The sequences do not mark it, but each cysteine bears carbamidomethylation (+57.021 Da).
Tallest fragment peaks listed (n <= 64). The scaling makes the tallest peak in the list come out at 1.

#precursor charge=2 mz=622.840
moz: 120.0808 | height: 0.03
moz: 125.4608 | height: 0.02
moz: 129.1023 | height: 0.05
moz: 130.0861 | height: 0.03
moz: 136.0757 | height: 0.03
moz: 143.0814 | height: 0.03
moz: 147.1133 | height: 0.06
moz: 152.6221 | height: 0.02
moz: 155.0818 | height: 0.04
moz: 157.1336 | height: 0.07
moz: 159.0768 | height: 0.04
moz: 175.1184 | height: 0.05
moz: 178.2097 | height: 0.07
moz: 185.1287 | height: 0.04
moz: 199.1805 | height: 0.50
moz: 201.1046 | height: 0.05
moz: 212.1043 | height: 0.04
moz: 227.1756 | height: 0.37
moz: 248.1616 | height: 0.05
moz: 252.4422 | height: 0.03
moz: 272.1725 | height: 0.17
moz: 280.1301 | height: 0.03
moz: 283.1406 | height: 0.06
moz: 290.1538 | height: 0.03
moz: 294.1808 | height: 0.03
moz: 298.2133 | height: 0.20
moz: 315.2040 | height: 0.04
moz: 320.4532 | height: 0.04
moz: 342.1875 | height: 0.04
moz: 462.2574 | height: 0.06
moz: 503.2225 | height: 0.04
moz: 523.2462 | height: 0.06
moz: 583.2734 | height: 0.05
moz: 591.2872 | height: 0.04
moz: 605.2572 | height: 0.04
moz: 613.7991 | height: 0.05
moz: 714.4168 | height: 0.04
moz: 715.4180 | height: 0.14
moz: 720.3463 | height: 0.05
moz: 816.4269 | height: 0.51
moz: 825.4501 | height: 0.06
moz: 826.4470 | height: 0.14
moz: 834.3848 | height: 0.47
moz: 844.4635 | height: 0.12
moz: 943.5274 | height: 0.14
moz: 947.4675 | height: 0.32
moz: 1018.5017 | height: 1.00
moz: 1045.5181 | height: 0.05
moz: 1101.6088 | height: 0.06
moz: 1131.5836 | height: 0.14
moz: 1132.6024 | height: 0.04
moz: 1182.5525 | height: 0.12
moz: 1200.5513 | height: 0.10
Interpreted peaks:
129.1023  y1-H2O
130.0861  y1-NH3
147.1133  y1
157.1336  internal-LA-CO
185.1287  internal-LA
199.1805  a2
227.1756  b2
248.1616  y2
298.2133  b3
462.2574  y4
720.3463  y6
834.3848  y7
947.4675  y8
1018.5017  y9
1131.5836  y10
Ranking:
1. ILALNEEDVTK (confidence 99%)
Modifications: none | Elemental formula: C54H93N13O20 | Matched intensity: 56% | Cleavages seen: 8 of 10 | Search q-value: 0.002 | Neutral mass: 1243.665 Da | Order not shown by the fragments: D8-V9

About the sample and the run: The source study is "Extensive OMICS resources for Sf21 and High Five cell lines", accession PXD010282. Species in the dataset: Spodoptera frugiperda and Trichoplusia ni. Protease for the digest: trypsin. Fragments with a clear isotope pattern were recalculated as singly charged ions.